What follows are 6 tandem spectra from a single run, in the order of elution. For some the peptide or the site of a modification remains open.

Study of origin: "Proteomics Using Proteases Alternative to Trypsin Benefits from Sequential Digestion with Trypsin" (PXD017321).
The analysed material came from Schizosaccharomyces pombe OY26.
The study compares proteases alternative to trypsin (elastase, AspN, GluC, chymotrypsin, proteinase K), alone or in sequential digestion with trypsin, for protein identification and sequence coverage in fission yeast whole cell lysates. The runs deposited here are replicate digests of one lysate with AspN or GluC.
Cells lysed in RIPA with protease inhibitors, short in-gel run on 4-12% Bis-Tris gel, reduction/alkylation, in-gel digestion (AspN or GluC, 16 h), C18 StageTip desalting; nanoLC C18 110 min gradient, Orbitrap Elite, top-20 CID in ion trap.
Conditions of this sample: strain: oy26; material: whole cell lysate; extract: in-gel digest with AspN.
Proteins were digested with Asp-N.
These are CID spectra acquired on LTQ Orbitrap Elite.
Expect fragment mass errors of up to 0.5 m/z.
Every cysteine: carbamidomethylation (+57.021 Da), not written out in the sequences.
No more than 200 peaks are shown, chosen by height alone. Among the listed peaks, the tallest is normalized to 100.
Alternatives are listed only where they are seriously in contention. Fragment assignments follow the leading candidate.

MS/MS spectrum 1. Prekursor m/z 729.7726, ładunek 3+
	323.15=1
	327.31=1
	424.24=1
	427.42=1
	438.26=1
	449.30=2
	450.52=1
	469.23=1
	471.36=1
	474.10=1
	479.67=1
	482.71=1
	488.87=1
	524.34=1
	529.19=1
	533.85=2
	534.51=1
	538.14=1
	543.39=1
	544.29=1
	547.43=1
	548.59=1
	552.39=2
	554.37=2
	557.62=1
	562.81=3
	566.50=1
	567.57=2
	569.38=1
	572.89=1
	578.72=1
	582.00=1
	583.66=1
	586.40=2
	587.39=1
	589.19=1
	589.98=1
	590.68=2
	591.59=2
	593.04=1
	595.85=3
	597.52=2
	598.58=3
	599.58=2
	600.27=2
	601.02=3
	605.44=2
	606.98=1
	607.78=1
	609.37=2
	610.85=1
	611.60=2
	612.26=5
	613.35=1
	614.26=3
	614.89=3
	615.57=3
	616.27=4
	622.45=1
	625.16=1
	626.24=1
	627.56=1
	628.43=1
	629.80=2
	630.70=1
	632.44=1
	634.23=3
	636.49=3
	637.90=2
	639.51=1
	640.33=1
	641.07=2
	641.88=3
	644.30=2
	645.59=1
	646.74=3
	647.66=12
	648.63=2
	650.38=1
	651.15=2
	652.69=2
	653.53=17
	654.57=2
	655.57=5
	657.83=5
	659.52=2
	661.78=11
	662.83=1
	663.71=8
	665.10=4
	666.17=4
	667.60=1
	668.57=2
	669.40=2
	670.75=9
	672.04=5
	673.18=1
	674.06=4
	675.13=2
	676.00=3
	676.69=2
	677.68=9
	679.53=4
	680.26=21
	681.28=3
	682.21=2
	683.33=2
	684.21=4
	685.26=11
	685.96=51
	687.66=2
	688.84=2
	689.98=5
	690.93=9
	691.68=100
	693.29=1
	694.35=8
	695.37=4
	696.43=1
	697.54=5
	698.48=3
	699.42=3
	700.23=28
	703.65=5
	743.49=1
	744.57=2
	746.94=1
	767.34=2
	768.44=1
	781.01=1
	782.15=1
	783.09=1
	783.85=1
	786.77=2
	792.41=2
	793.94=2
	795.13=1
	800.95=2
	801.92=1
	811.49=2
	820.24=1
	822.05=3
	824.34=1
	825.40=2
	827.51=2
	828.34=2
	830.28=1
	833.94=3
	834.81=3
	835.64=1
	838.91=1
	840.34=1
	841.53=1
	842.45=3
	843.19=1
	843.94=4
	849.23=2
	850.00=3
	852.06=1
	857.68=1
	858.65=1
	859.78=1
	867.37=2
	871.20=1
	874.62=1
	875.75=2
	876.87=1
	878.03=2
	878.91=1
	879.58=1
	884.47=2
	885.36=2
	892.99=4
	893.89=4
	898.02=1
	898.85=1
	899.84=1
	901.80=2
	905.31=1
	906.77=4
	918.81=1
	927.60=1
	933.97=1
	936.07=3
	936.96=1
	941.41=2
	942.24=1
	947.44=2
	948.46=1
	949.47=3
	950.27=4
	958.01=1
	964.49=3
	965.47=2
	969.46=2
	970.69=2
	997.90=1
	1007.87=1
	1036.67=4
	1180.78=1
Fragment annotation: {"586.40": "y5", "827.51": "y7", "964.49": "y8", "653.53": "y16³⁺", "969.46": "b8", "680.26": "b11²⁺", "587.39": "y5 iso1", "965.47": "y8 iso1"}
What it could be:
- DNKKTRIIPRHLQLAIRN picked at isotope +1 (uncertain)

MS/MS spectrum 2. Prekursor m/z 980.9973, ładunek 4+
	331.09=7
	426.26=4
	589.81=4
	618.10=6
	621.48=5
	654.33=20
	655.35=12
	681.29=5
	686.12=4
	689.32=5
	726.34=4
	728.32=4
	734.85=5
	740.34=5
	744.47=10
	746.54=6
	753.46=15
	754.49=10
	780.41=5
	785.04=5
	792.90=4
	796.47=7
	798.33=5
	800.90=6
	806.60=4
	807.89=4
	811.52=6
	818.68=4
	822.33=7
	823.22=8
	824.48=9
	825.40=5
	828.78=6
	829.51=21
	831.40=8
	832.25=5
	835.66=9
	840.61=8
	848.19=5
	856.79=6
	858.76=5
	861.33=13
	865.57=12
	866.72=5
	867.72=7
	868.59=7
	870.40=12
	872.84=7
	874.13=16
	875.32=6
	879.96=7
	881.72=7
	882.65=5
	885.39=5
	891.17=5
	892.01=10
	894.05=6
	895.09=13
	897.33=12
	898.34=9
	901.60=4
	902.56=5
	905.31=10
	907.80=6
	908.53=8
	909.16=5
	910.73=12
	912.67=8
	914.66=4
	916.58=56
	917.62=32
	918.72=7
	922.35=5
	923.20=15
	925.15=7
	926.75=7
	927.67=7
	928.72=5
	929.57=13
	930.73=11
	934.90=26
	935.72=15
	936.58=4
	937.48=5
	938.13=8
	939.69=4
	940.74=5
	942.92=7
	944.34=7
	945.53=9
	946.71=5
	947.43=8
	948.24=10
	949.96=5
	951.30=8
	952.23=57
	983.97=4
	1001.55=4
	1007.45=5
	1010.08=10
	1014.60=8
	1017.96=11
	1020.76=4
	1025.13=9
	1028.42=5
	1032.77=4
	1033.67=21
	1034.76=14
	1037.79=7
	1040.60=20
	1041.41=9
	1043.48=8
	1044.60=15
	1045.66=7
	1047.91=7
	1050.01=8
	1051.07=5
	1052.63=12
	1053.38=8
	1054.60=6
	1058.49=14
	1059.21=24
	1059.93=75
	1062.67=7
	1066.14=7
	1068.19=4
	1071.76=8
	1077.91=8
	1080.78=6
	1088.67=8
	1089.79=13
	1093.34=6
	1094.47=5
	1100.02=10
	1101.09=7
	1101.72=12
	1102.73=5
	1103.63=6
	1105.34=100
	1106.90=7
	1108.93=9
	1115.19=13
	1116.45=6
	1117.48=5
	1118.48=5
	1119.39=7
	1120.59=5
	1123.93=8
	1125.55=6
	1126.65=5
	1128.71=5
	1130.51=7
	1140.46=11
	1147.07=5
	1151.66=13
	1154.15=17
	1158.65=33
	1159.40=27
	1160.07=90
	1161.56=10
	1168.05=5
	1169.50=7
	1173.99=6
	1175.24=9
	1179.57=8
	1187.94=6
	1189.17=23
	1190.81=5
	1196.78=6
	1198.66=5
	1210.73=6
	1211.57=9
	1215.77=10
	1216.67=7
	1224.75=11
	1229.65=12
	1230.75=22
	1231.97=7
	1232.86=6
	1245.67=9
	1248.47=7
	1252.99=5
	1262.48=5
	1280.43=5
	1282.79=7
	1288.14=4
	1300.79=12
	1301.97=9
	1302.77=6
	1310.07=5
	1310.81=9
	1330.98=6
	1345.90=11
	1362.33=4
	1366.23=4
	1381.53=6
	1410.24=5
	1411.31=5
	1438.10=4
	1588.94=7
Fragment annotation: {"654.33": "y6", "753.46": "y7", "916.58": "y8", "1044.60": "y9", "1101.72": "y10", "1158.65": "y11", "1229.65": "y12", "1300.79": "y13", "1105.34": "y30³⁺", "331.09": "b4", "1118.48": "b11", "870.40": "b16²⁺", "1033.67": "b19²⁺", "1115.19": "b20²⁺", "1245.67": "b22²⁺", "1345.90": "b24²⁺", "1179.57": "b21-H2O²⁺", "1160.07": "y21-H2O²⁺ or y21-NH3²⁺", "917.62": "y8 iso1", "1045.66": "y9 iso1", "1102.73": "y10 iso1", "1301.97": "y13 iso1"}
What it could be:
- DSAGIYHGTSEAQHERLNVYFNEAAGGKYVPRAVLV picked at isotope +2 (probable)
Intensity explained: 25%
Bonds covered: 15 of 35
From protein: Tubulin beta chain (nda3, P05219)

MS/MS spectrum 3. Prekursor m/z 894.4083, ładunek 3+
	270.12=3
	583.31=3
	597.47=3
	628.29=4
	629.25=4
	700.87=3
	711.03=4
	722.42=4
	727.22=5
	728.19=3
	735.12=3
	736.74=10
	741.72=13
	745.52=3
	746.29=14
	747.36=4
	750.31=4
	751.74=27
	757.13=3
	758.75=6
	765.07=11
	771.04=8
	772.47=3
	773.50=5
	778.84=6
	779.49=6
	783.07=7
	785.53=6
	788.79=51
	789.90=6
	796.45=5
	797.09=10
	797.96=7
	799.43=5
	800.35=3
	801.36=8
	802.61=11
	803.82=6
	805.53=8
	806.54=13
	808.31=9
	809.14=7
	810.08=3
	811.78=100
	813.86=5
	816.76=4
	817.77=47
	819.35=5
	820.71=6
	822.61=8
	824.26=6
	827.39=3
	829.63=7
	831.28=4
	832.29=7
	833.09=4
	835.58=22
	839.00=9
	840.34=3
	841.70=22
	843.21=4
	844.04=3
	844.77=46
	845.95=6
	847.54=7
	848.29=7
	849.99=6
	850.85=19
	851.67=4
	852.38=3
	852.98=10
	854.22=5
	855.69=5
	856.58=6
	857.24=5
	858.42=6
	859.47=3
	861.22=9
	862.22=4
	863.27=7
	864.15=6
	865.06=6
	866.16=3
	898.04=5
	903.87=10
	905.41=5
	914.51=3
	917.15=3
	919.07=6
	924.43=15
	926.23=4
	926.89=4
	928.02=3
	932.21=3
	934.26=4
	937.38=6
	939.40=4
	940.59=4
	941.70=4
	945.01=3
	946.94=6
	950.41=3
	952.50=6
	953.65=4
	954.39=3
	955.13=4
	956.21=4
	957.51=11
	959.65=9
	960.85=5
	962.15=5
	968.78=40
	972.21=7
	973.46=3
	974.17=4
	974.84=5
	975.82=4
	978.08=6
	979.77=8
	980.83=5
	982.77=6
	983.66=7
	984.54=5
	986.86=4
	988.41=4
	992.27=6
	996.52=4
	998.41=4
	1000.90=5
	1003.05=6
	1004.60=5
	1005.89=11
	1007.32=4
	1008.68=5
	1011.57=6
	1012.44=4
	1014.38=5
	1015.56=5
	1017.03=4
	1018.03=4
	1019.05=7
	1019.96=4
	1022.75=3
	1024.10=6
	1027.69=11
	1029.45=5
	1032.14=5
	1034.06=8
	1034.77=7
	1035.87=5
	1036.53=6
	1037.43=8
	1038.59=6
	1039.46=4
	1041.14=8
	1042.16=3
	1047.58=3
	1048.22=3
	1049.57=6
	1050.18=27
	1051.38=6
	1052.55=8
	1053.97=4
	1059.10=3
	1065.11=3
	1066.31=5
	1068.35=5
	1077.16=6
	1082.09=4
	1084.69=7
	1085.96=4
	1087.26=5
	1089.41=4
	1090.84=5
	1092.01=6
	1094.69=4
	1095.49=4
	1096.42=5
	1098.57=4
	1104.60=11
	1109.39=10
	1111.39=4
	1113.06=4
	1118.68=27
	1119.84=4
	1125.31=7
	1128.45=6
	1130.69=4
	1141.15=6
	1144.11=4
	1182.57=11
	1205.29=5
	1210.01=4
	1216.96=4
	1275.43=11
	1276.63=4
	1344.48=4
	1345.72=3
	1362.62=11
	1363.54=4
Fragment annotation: {"583.31": "y5", "746.29": "y6", "1027.69": "y17²⁺", "270.12": "b3", "628.29": "b6", "1128.45": "b10", "1362.62": "b12", "822.61": "b15²⁺", "903.87": "b16²⁺", "968.78": "b17²⁺", "1050.18": "b18²⁺", "1118.68": "b19²⁺", "788.79": "b20³⁺", "817.77": "b21³⁺", "850.85": "b22³⁺", "959.65": "b17-H2O²⁺", "1109.39": "b19-H2O²⁺", "811.78": "b21-H2O³⁺", "844.77": "b22-H2O³⁺", "1182.57": "y10 or b20²⁺", "1275.43": "b11 or b22²⁺", "747.36": "y6 iso1", "1363.54": "b12 iso1"}
What it could be:
- (+26)-DAGMNIVRMNFSHGSYEYHQSVI (uncertain)

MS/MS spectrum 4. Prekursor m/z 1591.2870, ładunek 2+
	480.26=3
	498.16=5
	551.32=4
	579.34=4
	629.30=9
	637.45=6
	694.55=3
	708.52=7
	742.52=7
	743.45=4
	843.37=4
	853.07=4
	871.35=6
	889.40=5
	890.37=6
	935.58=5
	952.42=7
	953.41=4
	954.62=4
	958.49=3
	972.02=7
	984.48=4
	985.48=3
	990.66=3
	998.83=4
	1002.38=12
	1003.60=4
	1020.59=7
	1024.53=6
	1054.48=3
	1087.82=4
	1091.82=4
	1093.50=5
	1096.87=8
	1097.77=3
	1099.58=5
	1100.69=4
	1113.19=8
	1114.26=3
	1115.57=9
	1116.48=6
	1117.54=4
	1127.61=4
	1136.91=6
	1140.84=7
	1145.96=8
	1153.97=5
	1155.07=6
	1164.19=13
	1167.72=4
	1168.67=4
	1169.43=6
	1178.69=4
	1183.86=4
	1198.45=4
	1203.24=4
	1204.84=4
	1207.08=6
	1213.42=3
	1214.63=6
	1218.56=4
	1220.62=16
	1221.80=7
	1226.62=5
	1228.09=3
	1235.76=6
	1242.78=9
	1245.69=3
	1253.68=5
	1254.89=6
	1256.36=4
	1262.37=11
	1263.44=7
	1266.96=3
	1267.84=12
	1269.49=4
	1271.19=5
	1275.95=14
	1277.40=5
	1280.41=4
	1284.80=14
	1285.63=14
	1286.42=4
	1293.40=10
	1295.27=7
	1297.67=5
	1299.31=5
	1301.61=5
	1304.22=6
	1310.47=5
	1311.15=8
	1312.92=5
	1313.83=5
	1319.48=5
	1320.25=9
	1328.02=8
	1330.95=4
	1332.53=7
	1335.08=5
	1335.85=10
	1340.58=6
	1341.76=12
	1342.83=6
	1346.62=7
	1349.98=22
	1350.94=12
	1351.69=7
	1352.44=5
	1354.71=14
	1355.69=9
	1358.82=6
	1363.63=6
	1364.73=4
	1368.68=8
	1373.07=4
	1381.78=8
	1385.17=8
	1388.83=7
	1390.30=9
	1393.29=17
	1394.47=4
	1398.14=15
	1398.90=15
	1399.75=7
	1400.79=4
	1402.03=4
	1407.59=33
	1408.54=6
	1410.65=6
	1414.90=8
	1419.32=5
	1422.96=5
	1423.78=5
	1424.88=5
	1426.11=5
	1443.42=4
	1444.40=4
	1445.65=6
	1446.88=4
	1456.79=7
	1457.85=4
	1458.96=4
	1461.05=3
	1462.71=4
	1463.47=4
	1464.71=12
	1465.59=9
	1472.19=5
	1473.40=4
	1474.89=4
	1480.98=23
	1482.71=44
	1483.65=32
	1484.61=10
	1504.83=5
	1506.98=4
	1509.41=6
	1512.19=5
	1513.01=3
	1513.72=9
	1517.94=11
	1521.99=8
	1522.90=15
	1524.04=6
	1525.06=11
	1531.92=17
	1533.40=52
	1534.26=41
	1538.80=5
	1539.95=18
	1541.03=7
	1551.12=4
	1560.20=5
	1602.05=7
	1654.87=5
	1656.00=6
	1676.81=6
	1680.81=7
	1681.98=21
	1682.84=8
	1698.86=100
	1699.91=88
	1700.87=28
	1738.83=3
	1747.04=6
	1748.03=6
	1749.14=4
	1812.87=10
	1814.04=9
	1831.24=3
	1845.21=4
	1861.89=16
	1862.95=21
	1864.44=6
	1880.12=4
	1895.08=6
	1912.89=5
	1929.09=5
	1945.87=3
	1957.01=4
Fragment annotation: {"1482.71": "y13", "1812.87": "y17", "1390.30": "y26²⁺", "1533.40": "y29²⁺", "1168.67": "b11", "1368.68": "b13", "1861.89": "b18", "1301.61": "y12-H2O", "1220.62": "y23²⁺ or b24²⁺", "1341.76": "y25²⁺ or b26-H2O²⁺", "1407.59": "b27²⁺ or b14-H2O", "1464.71": "y13-H2O or b15-H2O", "1698.86": "y15 or b17", "1483.65": "y13 iso1", "1814.04": "y17 iso1", "1862.95": "b18 iso1"}
What it could be:
- DTKGPEIRTGLTVGGTDYPISSGHEMIFTT picked at isotope +1 (probable)
Intensity explained: 23%
Bonds covered: 6 of 29
From protein: Pyruvate kinase (pyk1, Q10208)

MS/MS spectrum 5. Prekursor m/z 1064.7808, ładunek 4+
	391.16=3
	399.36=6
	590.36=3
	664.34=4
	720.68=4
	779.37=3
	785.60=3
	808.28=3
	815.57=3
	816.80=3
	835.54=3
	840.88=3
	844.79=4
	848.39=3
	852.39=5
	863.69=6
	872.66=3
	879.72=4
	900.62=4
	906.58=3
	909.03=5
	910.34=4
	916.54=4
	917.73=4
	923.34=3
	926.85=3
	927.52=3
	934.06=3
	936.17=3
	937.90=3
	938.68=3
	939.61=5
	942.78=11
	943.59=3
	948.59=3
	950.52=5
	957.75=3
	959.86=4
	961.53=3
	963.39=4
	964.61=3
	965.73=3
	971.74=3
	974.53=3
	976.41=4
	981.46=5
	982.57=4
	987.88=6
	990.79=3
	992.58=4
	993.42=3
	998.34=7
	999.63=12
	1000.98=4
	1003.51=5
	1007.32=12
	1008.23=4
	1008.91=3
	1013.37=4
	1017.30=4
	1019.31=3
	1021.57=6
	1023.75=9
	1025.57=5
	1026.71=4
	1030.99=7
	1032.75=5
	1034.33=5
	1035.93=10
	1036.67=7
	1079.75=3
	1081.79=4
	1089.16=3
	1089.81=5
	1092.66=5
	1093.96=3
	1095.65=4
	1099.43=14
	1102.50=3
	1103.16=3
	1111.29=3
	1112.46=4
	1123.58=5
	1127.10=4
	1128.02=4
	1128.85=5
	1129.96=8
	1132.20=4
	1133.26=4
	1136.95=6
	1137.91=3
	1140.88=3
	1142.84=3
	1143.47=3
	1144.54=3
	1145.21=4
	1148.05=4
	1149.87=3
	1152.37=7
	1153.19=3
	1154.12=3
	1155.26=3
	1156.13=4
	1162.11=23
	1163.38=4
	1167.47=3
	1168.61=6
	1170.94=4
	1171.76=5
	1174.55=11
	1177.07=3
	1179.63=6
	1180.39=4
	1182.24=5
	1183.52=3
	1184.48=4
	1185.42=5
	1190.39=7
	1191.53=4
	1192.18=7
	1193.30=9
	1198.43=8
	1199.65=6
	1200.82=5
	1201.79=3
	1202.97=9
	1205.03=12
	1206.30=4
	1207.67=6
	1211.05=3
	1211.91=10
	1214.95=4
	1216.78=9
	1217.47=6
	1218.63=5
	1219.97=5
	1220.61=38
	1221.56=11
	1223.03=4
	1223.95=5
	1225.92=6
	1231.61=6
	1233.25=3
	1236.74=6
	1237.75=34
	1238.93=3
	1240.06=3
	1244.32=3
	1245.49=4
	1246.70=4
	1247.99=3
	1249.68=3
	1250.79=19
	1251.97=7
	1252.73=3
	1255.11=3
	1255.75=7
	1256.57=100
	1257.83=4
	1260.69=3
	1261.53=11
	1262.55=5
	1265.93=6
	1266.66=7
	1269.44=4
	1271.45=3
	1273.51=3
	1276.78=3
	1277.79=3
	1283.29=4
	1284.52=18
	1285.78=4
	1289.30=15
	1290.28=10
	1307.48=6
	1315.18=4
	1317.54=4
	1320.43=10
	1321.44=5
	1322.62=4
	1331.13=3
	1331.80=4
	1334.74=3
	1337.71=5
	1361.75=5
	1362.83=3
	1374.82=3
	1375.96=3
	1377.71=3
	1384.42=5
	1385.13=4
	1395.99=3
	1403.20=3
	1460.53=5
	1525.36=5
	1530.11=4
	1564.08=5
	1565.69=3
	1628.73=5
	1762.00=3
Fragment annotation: {"590.36": "y6", "848.39": "y8", "961.53": "y9", "1220.61": "y22²⁺", "1284.52": "y23²⁺", "1162.11": "y31³⁺", "1205.03": "y32³⁺", "1289.30": "y35³⁺", "391.16": "b3", "1193.30": "b22²⁺"}
What it could be:
- DDCVGPEVEKACKEAKGGEVILLENLRFHIEEEGSAKV picked at isotope +1 (outside chance)
- DDCVGPEVEKACKEAKGGEVILLEN(deam)LRFHIEEEGSAKV (outside chance)
- DDCVGPEVEKACKEAKGGEVILLENLR(cit)FHIEEEGSAKV (outside chance)

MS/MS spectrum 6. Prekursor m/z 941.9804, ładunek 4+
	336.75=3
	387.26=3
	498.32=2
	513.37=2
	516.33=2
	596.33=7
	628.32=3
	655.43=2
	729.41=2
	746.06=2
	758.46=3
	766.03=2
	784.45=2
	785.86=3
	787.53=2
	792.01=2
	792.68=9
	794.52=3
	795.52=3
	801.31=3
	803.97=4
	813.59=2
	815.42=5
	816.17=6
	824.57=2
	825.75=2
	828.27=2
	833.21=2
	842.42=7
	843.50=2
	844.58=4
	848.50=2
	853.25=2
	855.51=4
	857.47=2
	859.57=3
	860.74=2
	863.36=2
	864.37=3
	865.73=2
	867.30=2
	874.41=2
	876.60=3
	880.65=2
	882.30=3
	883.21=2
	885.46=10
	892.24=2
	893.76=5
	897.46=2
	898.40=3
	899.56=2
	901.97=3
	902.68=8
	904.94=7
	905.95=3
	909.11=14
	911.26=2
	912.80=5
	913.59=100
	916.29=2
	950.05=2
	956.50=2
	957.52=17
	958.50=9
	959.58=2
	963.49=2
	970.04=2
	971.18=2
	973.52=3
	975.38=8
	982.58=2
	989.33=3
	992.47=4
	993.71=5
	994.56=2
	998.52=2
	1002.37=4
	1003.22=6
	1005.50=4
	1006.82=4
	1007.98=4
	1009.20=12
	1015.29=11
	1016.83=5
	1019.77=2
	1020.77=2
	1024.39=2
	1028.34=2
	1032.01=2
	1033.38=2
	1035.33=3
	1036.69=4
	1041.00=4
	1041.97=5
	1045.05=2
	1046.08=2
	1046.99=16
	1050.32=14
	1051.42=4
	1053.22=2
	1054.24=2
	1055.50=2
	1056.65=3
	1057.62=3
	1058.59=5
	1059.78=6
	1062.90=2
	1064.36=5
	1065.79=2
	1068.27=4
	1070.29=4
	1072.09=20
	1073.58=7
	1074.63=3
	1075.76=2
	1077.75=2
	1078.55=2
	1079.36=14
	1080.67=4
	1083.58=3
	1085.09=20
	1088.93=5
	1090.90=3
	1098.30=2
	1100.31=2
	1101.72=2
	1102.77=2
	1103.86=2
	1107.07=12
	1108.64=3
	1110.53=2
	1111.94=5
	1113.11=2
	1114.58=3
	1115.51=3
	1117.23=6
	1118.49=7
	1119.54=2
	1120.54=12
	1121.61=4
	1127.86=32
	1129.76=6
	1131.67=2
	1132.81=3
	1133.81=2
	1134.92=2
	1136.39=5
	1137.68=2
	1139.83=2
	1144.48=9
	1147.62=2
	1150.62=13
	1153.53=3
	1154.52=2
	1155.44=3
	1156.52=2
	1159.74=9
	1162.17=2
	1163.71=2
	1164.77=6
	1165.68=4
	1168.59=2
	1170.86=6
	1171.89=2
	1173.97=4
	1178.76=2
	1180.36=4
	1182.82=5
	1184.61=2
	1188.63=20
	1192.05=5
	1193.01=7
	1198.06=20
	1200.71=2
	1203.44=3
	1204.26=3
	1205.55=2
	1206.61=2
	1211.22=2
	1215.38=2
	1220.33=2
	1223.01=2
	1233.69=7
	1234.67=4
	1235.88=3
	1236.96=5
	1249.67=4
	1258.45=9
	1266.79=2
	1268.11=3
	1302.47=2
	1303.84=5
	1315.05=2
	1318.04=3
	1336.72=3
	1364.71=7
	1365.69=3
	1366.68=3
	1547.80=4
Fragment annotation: {"387.26": "y3", "516.33": "y4", "973.52": "y8", "1009.20": "y25³⁺", "1046.99": "y26³⁺", "1085.09": "y27³⁺", "513.37": "b5", "628.32": "b6", "842.42": "b8", "957.52": "b9", "1120.54": "b10", "1233.69": "b11", "1364.71": "b12", "1144.48": "y10-NH3", "1015.29": "y17-H2O²⁺ or y17-NH3²⁺", "843.50": "b8 iso1", "1121.61": "b10 iso1", "1234.67": "b11 iso1", "1365.69": "b12 iso1"}
What it could be:
- DLAGRDLTDYLMKILMER(cit)GYTFSTTAEREIVR (uncertain)